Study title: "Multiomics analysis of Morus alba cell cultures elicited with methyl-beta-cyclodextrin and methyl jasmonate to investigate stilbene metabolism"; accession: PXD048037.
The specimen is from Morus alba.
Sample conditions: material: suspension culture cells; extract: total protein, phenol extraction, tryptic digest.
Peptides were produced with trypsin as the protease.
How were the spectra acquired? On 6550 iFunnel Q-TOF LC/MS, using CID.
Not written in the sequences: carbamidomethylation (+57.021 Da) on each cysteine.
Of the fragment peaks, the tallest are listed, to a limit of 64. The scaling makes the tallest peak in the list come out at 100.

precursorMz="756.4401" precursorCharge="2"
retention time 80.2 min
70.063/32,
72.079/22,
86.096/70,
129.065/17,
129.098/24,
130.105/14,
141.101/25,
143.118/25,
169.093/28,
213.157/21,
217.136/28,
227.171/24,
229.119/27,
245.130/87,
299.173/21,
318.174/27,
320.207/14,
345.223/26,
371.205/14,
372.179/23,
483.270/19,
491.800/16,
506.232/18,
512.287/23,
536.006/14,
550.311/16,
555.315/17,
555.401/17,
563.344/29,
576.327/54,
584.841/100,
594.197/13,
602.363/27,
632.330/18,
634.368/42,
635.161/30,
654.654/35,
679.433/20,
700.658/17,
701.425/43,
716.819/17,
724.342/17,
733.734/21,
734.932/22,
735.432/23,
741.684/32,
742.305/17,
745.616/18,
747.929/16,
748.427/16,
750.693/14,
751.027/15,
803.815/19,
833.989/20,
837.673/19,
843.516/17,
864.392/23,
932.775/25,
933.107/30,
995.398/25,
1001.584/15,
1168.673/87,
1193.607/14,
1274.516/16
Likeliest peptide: MLVPAQK[Carbamyl]VGSIIGR
Estimated confidence: 35%
Peaks accounted for: y3 345.223, y6 602.363, y7 701.425, y11 1168.673, y11²⁺ 584.841, y12²⁺ 634.368, b2 245.130, b5 512.287, y11-NH3²⁺ 576.327, a2 217.136, precursor-NH3²⁺ 747.929, internal-LV 213.157, P immonium 70.063, V immonium 72.079, L/I immonium 86.096, precursor-NH3²⁺ iso1 748.427